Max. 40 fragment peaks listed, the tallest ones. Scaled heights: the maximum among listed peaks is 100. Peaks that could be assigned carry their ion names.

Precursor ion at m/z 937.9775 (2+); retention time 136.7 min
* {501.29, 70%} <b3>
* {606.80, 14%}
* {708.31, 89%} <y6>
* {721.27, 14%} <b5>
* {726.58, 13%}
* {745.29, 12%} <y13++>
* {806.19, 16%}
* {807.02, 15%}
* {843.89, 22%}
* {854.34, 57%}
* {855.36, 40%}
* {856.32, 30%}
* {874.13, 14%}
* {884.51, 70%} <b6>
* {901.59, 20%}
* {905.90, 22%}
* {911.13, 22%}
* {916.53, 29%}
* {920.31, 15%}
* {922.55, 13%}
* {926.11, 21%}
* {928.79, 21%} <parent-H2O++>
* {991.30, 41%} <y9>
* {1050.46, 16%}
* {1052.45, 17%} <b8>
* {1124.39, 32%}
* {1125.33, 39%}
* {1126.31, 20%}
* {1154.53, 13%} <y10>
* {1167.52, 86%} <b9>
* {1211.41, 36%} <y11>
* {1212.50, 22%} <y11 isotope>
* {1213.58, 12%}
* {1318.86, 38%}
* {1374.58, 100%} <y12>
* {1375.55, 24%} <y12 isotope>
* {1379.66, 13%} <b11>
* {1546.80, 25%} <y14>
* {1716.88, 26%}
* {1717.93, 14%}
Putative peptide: (tmt)-VGDYGYPADVLFSSR (99%)
Molecular formula: C83[13C]4H128N19[15N]O26
Precursor error: -0.5 ppm
Cleavages seen: 9 of 14
Protein match: Flavin-containing monooxygenase 5 (FMO5, P49326)
Organism: Homo sapiens
Order not fixed by the main ion series: P7-A8, V10-L11, F12-R15

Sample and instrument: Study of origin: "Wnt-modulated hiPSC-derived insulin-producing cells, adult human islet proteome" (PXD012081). The sample under study is from Homo sapiens. The sample was digested using trypsin. Precursors were fragmented using CID; instrument: Orbitrap Fusion. Low-resolution MS/MS; allow 0.5 m/z on fragment masses.